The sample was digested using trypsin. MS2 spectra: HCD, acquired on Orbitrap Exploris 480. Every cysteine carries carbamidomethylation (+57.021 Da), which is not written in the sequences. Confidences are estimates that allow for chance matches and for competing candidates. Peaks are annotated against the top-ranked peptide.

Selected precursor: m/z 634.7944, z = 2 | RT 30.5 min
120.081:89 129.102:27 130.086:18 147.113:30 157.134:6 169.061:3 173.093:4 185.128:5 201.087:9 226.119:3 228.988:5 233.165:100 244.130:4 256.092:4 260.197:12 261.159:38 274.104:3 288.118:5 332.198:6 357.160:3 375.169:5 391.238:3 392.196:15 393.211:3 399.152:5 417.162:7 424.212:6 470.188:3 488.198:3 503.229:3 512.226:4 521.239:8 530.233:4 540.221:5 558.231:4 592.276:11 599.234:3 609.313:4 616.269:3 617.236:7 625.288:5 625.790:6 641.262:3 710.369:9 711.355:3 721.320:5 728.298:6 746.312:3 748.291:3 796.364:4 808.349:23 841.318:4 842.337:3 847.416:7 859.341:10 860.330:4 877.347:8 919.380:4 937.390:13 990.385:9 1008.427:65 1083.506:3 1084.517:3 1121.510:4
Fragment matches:
147.113	y1 +K
392.196	y3 +MN
521.239	y4 +E
592.276	y5 +A
721.320	y6 +E
808.349	y7 +S
937.390	y8 +E
1121.510	y10 +IA
261.159	b2 +FI
332.198	b3 +A
1008.427	b9
129.102	y1-H2O
130.086	y1-NH3
244.130	y2-NH3
375.169	y3-NH3
503.229	y4-H2O
919.380	y8-H2O
233.165	a2
625.790	p-H2O++
157.134	IA-CO internal
173.093	AE-CO internal
185.128	IA internal
201.087	AE internal
288.118	AES internal
417.162	AESE internal
120.081	immonium F
Likeliest peptide: FIAESEAEMNK
Estimated probability: 99%
Modified residues: none